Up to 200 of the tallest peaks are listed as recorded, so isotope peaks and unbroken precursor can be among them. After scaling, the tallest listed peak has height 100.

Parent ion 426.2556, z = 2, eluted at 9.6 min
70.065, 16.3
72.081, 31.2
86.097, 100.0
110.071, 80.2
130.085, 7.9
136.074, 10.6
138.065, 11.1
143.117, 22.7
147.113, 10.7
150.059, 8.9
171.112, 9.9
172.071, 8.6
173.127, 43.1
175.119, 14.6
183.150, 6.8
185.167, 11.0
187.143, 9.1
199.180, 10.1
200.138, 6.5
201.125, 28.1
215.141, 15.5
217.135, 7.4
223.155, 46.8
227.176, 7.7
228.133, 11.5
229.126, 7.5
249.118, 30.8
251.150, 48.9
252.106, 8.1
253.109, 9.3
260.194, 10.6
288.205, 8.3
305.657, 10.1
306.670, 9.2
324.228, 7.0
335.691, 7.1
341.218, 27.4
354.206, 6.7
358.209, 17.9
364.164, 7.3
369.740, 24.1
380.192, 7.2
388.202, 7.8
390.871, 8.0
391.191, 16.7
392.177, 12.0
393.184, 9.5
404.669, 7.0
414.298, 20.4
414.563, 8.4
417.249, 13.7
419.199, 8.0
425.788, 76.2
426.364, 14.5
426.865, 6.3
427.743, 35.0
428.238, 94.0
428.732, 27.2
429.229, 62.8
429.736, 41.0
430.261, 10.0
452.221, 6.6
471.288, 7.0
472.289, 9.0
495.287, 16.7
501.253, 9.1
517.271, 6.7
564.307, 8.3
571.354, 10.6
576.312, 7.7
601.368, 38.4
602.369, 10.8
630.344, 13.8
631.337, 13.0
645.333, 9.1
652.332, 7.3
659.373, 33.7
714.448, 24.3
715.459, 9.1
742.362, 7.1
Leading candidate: HIEAIIR
P(correct): 0.98
PTMs: none; Error: -6.8 ppm; Share of listed intensity explained: 27%; Bond coverage: 5 of 6; Species: Methylotuvimicrobium alcaliphilum; Observed mass: 850.497 Da; Residues the ladder does not order: A4-I5
Labelled peaks: imm. L/I = 86.097 | imm. H = 110.071 | y1 = 175.119 | a2 = 223.155 | b2 = 251.150 | y2 = 288.205 | b3 = 380.192 | p-H2O^2+ = 417.249 | b5 = 564.307 | y5 = 601.368 | y5 iso1 = 602.369 | y6 = 714.448

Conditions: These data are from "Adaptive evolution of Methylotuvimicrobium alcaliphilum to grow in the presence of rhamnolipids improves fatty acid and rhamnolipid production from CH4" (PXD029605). The material is from Methylotuvimicrobium alcaliphilum 20Z. Recorded for this sample: material: cells; medium: Pi medium with methane. The protease used was trypsin. The peptides were measured on 6550 iFunnel Q-TOF LC/MS.